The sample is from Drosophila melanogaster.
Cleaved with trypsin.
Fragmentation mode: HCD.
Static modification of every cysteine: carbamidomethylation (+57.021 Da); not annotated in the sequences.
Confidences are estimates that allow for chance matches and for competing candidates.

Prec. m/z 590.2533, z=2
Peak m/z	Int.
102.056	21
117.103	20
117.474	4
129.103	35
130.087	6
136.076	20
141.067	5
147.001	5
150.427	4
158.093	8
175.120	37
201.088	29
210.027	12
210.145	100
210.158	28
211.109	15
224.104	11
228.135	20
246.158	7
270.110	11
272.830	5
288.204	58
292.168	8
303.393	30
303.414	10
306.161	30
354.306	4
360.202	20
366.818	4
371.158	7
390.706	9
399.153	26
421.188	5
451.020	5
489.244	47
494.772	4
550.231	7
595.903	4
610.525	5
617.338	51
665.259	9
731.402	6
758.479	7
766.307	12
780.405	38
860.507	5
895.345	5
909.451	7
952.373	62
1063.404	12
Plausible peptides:
- VQGETDEDMR - 0.99
Modified residues: none
Elemental formula: C45H74N14O21S
Calculated monoisotopic mass: 1178.4874 Da
Error: +4.0 ppm
Intensity explained: 27%
Cleavages seen: 8 of 9
Precursor neutral mass: 1178.492 Da
Order not shown by the fragments: V1-Q2
Peak annotations: 175.120 y1 +R | 306.161 y2 +M | 421.188 y3 +D | 550.231 y4 +E | 665.259 y5 +D | 766.307 y6 +T | 895.345 y7 +E | 952.373 y8 +G | 228.135 b2 +VQ | 158.093 y1-NH3 | 1063.404 y9-NH3 | 211.109 b2-NH3 | 102.056 imm E